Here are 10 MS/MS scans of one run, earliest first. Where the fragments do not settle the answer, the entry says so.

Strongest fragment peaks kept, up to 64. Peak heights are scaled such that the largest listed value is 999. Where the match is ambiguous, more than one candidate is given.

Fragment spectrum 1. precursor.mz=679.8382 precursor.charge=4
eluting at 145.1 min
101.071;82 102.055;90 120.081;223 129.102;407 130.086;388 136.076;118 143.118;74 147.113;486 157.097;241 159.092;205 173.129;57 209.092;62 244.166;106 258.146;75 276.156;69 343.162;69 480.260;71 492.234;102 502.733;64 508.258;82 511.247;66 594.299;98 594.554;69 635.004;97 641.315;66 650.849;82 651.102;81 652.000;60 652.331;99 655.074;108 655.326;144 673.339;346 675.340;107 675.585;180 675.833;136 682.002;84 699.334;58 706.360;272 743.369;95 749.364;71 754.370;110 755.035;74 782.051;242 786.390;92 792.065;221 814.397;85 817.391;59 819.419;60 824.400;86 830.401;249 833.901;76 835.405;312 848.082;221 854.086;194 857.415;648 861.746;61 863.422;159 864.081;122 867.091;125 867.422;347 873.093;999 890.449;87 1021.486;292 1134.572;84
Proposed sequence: VGADLQDDMRRC[+57.0215]QIIRDMIGPEK
Est. probability: 90%
Alternative assignments: -
Modifications: carbamidomethylation on C12
Formula: C111H190N36O37S3
Share of listed intensity explained: 56%
Protein's organism: Homo sapiens
Order not shown by the fragments: Q6-D7, M9-G20
Marked peaks: immonium Q (101.071); immonium E (102.055); a2 (129.102); y1-NH3 (130.086); y1 (147.113); b2 (157.097); y2-H2O (258.146); y2 (276.156); b4 (343.162); y15^3 (635.004); y22^4 (655.074); y22^4 iso1 (655.326); y16^3 (673.339); precursor-H2O^4 (675.340); precursor-NH3^4 (675.585); precursor-NH3^4 iso1 (675.833); b7 (699.334); y18^3 (754.370); b20^3 (782.051); y19^3 (792.065); b21^3 (814.397); y20^3 (830.401); y21^3 (854.086); b22^3 (857.415); y22^3 (873.093)

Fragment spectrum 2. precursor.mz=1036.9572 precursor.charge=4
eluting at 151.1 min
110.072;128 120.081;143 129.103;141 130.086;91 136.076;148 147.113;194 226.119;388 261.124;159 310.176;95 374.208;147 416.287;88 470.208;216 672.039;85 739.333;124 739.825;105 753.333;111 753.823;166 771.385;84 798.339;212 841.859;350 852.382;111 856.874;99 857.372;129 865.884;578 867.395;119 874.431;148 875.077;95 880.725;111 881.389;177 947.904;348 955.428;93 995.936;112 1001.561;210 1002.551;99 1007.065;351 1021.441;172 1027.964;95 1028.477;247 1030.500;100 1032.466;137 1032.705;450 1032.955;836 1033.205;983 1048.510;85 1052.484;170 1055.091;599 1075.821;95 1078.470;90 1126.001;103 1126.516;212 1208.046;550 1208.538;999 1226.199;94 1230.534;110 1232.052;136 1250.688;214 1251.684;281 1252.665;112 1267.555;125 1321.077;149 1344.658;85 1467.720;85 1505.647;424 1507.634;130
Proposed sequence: EAEEEFWYRQHPQPYIFPDSPGGTSYERYDC[+57.0215]YK
Est. probability: 90%
Alternative assignments: -
Modifications: carbamidomethylation on C31
Formula: C189H254N46O59S
Share of listed intensity explained: 60%
Protein's organism: Homo sapiens
Order not shown by the fragments: E1-H11, P12-Q13, P14-Y15, P18-D19, P21-D30
Marked peaks: immonium H (110.072); immonium F (120.081); y1-H2O (129.103); y1-NH3 (130.086); immonium Y (136.076); y1 (147.113); y2 (310.176); internal PYI (374.208); y3 (470.208); b11^2 (753.333); y13^2 (798.339); y14^2 (841.859); b13-H2O^2 (856.874); b13-NH3^2 (857.372); b13^2 (865.884); y22^3 (880.725); y16^2 (947.904); b15^2 (995.936); y17^2 (1021.441); precursor-H2O^4 (1032.466); precursor-NH3^4 (1032.705); precursor-NH3^4 iso1 (1032.955); precursor-NH3^4 iso2 (1033.205); b16^2 (1052.484); b17^2 (1126.001); y20^2 (1208.046); y20^2 iso1 (1208.538); b19^2 (1232.052); b11 (1505.647)

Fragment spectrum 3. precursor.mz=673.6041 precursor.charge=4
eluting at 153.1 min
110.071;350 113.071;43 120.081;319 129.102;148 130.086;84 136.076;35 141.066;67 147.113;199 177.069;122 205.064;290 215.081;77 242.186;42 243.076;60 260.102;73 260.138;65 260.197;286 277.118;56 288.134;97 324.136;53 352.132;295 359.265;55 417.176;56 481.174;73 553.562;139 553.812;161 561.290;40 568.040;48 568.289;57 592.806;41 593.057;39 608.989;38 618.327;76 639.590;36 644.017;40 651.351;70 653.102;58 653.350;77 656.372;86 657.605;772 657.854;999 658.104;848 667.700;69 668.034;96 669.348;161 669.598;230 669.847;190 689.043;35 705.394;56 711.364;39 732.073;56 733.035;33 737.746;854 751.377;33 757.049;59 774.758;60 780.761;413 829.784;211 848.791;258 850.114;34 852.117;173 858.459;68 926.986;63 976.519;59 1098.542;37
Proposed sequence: M[+15.9949]GFEPLAYRGLETGSREVVSHVIK
Est. probability: 99%
Alternative assignments: -
Modifications: oxidation on M1
Formula: C119H191N33O36S
Share of listed intensity explained: 81%
Protein's organism: Homo sapiens
Order not shown by the fragments: Y8-E12, T13-S20
Marked peaks: immonium H (110.071); immonium F (120.081); y1-H2O (129.102); y1-NH3 (130.086); immonium Y (136.076); b2-CH4SO (141.066); y1 (147.113); a2 (177.069); b2 (205.064); y2-H2O (242.186); y2 (260.197); internal FE (277.118); b3-CH4SO (288.134); a3 (324.136); b3 (352.132); y3 (359.265); b4-CH4SO (417.176); b4 (481.174); y17^3 (644.017); y12^2 (656.372); precursor-CH4SO^4 (657.605); precursor-CH4SO^4 iso1 (657.854); precursor-CH4SO^4 iso2 (658.104); y18^3 (667.700); y18^3 iso1 (668.034); precursor-NH3^4 (669.348); precursor-NH3^4 iso1 (669.598); precursor-NH3^4 iso2 (669.847); y19^3 (705.394); y20^3 (737.746); y21^3 (780.761); y22^3 (829.784); y23^3 (848.791); b20^2 (1098.542)

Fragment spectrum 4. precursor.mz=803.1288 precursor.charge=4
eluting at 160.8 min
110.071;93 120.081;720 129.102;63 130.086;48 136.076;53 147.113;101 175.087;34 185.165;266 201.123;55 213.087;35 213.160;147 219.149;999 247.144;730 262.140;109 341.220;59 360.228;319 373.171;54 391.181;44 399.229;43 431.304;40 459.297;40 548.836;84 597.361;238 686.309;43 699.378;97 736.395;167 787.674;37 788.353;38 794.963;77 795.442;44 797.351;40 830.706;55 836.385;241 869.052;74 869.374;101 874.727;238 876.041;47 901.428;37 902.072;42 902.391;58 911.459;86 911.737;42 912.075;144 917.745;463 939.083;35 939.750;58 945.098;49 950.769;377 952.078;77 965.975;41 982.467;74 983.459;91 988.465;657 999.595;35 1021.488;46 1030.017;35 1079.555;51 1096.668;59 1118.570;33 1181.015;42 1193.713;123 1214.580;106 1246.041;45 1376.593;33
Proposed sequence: FVLVEN[+0.9840]GGVTRWEEC[+57.0215]SNRFLETGHEDK
Est. probability: 50%
Alternative assignments: FVLVENGGVTRWEEC[+57.0215]SN[+0.9840]RFLETGHEDK - 40%
The peaks do not settle the modification site.
Protein's organism: Homo sapiens
Marked peaks under the best match: immonium H (110.071); immonium F (120.081); y1-H2O (129.102); y1-NH3 (130.086); y1 (147.113); internal VL-CO (185.165); internal VT (201.123); internal VL (213.160); a2 (219.149); b2 (247.144); y2 (262.140); b3 (360.228); y3-H2O (373.171); y3 (391.181); a4 (431.304); b4 (459.297); y6 (686.309); y13-NH3^2 (788.353); y7-H2O (797.351); y21^3 (836.385); y22^3 (874.727); y23^3 (917.745); y24^3 (950.769); b25^3 (983.459); y25^3 (988.465); y26^3 (1021.488); y10-NH3 (1214.580)

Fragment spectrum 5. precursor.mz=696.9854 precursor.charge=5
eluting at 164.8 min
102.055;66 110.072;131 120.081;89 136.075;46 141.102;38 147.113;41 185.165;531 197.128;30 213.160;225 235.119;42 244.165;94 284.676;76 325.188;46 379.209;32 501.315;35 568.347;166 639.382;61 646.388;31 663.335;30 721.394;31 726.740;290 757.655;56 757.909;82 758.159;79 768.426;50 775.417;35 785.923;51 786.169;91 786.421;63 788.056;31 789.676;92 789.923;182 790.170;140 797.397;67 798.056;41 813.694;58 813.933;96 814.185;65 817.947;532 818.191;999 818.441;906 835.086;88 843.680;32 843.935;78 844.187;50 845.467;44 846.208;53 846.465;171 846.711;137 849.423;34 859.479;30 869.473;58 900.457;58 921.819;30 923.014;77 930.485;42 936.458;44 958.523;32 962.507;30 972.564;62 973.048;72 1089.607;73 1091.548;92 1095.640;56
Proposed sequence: VILGAHQEVNLEPHVQEIEVSRLFLEPTRK
Est. probability: 60%
Alternative assignments: something unlisted - 40%
Marked peaks: immonium E (102.055); immonium H (110.072); immonium F (120.081); y1 (147.113); a2 (185.165); b2 (213.160); internal LGAH (379.209); y4 (501.315); y18^3 (726.740); y21^3 (845.467); y15^2 (923.014); y18^2 (1089.607)

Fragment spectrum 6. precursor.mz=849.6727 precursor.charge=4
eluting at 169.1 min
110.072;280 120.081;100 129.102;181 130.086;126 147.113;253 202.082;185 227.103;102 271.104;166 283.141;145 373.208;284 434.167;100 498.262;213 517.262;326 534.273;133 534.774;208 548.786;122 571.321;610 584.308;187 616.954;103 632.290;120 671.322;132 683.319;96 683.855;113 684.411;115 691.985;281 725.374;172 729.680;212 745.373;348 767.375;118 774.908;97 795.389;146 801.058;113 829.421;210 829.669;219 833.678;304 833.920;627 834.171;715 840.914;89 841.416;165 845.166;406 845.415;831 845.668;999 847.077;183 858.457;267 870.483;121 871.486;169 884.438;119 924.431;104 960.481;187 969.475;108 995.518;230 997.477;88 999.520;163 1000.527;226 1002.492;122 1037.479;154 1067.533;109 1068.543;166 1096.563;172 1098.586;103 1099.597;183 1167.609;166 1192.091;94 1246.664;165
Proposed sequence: [+42.0106]-M[+15.9949]NPDLRRERDSASFNPELLTHILDGSPEK
Est. probability: 90%
Alternative assignments: -
Modifications: acetylation on the N-terminus and oxidation on M1
Formula: C144H231N43O50S
Share of listed intensity explained: 51%
Protein's organism: Homo sapiens
Order not shown by the fragments: M1-D10, S11-N15, P16-E17, G25-S26, P27-E28
Marked peaks: immonium H (110.072); immonium F (120.081); y1-H2O (129.102); y1-NH3 (130.086); y1 (147.113); internal PE (227.103); y3 (373.208); y9^2 (498.262); y5 (517.262); y10^2 (548.786); y6 (632.290); b10^2 (671.322); b17^3 (691.985); b18^3 (729.680); y7 (745.373); b19^3 (767.375); b20^3 (801.058); precursor-CH4SO^4 (833.678); precursor-H2O^4 (845.166); precursor-NH3^4 (845.415); precursor-NH3^4 iso1 (845.668); y8 (858.457); b22^3 (884.438); b15^2 (924.431); b24^3 (960.481); y9 (995.518); b17^2 (1037.479); y10 (1096.563)

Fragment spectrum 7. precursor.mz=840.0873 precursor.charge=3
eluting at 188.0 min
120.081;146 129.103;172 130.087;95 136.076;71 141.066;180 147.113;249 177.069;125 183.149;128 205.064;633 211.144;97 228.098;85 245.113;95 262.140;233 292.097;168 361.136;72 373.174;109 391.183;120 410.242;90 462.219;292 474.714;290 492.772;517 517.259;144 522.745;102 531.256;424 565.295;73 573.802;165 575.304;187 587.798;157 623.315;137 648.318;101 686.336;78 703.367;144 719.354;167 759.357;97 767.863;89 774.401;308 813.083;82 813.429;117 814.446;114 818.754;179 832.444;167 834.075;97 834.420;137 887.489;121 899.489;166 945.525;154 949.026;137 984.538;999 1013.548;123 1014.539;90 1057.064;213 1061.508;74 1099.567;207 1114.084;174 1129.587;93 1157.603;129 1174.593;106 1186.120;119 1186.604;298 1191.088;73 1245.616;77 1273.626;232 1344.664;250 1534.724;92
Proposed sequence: M[+15.9949]GSNSEVARLLASSDPLAQIAEDK
Est. probability: 99%
Alternative assignments: -
Modifications: oxidation on M1
Formula: C104H176N30O40S
Share of listed intensity explained: 84%
Protein's organism: Homo sapiens
Order not shown by the fragments: A8-R9
Marked peaks: y1-H2O (129.103); y1-NH3 (130.087); b2-CH4SO (141.066); y1 (147.113); a2 (177.069); internal PL-CO (183.149); b2 (205.064); internal PL (211.144); b3-CH4SO (228.098); y2-NH3 (245.113); y2 (262.140); b3 (292.097); internal ASSD (361.136); y3-H2O (373.174); y3 (391.183); internal PLAQ (410.242); y4 (462.219); b9^2 (474.714); y9^2 (492.772); b10-NH3^2 (522.745); b10^2 (531.256); y5 (575.304); b11^2 (587.798); b12^2 (623.315); y6-NH3 (686.336); y6 (703.367); b15-NH3^2 (759.357); b15^2 (767.863); y7 (774.401); precursor-CH4SO^3 (818.754); precursor-H2O^3 (834.075); precursor-NH3^3 (834.420); y8 (887.489); y17^2 (899.489); y18^2 (949.026); y9 (984.538); y19^2 (1013.548); y20^2 (1057.064); b10 (1061.508); y10 (1099.567); y21^2 (1114.084); y22^2 (1157.603); b11 (1174.593); y23^2 (1186.120); y11 (1186.604); b12 (1245.616); y12 (1273.626); y13 (1344.664); b15 (1534.724)

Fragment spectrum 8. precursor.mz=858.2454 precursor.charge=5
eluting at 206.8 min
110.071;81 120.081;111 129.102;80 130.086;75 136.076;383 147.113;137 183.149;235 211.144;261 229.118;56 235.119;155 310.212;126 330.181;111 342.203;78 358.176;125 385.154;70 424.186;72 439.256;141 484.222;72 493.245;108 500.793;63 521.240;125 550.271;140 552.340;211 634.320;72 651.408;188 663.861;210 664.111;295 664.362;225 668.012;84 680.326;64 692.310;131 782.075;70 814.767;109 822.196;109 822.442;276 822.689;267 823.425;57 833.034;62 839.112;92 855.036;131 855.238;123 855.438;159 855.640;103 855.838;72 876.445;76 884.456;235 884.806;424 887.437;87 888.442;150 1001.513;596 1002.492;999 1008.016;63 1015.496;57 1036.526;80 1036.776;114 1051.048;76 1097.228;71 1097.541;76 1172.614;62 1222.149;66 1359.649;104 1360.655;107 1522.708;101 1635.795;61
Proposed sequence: [-17.0265]-QC[+57.0215]IVAHPVNPPYYIPLVELVPHPETAPTTVDRTHALMK
Est. probability: 90%
Alternative assignments: -
Modifications: cyclisation to pyroglutamate on the N-terminus and carbamidomethylation on C2
Formula: C196H304N50O54S2
Share of listed intensity explained: 64%
Protein's organism: Homo sapiens
Order not shown by the fragments: Q1-I3, A5-H6, P7-V8, P11-Y12, P15-L16, V17-L19, P21-H22, P23-M37
Marked peaks: immonium H (110.071); y1-H2O (129.102); y1-NH3 (130.086); immonium Y (136.076); y1 (147.113); internal IP-CO (183.149); internal IP (211.144); internal VE (229.118); internal HP (235.119); internal PLV (310.212); internal LVE (342.203); internal PPY (358.176); b3 (385.154); internal PYY (424.186); internal PLVE (439.256); b4 (484.222); internal PPYY (521.240); b10^2 (550.271); internal PLVEL (552.340); internal PPYYI (634.320); internal PLVELV (651.408); y18^3 (668.012); b12^2 (680.326); b6 (692.310); y22^3 (814.767); y16^2 (884.456); y24^3 (884.806); b8 (888.442); y18^2 (1001.513); b9 (1002.492); y19^2 (1051.048); b12 (1359.649); b12 iso1 (1360.655); b13 (1522.708); b14 (1635.795)

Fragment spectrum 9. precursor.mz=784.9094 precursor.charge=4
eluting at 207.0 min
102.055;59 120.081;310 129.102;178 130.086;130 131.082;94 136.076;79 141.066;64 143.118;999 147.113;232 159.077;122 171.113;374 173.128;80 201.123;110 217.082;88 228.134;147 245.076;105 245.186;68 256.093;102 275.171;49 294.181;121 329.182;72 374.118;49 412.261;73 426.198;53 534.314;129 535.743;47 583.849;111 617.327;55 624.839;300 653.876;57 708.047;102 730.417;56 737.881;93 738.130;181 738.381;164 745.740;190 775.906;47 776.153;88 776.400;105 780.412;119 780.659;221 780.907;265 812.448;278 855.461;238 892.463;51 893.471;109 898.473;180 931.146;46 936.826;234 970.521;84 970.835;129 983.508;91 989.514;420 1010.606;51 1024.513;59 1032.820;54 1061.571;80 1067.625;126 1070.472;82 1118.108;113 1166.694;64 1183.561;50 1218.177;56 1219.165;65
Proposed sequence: GLGTDEESILTLLTSRSN[+0.9840]AQRQEISAAFK
Est. probability: 85%
Alternative assignments: something unlisted - 15%
Modifications: deamidation on N18
Formula: C133H222N38O49
Share of listed intensity explained: 72%
Protein's organism: Homo sapiens
Order not shown by the fragments: G1-L2, S8-I9, T11-N18, A19-R21, Q22-A27
Marked peaks: immonium E (102.055); immonium F (120.081); y1-H2O (129.102); y1-NH3 (130.086); internal GT-CO (131.082); internal GT-H2O (141.066); a2 (143.118); y1 (147.113); internal GT (159.077); b2 (171.113); internal SI-CO (173.128); internal SI (201.123); internal TD (217.082); b3 (228.134); internal DE (245.076); y2 (294.181); b4 (329.182); internal DEE (374.118); b5-H2O (426.198); y11^2 (624.839); y19^3 (708.047); y20^3 (745.740); precursor-H2O^4 (780.412); precursor-H2O^4 iso1 (780.659); precursor-H2O^4 iso2 (780.907); y22^3 (812.448); y23^3 (855.461); y8 (893.471); y24^3 (898.473); y25^3 (936.826); y27^3 (989.514); y19^2 (1061.571); y20^2 (1118.108); y22^2 (1218.177)

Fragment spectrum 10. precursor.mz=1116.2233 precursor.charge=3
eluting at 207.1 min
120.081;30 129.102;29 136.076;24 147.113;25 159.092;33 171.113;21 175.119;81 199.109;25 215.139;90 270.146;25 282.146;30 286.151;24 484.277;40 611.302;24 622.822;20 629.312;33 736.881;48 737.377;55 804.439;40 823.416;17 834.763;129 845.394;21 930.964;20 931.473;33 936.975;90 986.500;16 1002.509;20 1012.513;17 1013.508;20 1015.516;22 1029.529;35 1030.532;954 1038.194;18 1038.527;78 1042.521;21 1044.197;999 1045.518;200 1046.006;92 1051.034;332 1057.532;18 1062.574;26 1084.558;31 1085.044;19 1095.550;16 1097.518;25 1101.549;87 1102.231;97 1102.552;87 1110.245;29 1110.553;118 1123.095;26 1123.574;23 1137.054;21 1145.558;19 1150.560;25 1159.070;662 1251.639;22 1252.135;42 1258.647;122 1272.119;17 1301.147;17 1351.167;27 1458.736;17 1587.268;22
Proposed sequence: TDPTTLTDEEINRFARLDIDPETITWQR
Est. probability: 90%
Alternative assignments: -
Modifications: none
Formula: C145H228N40O51
Share of listed intensity explained: 67%
Protein's organism: Homo sapiens
Order not shown by the fragments: T1-D2, P3-L6, T7-D8, E9-R16, L17-D18, P21-E22, T23-Q27
Marked peaks: immonium F (120.081); immonium W (159.092); internal PT-CO (171.113); y1 (175.119); internal PT (199.109); internal TL (215.139); y2-NH3 (286.151); b6-H2O (611.302); b6 (629.312); y6 (804.439); b8 (845.394); b16^2 (930.964); b16^2 iso1 (931.473); y8-H2O (1012.513); y8-NH3 (1013.508); y8 (1030.532); y26^3 (1044.197); y17-NH3^2 (1057.532); b19^2 (1101.549); precursor-NH3^3 (1110.553); y9 (1145.558); b20-NH3^2 (1150.560); b20^2 (1159.070); y20^2 (1251.639); y20^2 iso1 (1252.135); y10 (1258.647); b22^2 (1272.119); y22-NH3^2 (1351.167)

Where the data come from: Organism of origin: Homo sapiens. Conditions of this sample: method: Q Exactive, LC-MS/MS. The protease here was trypsin. The data were collected using HCD fragmentation.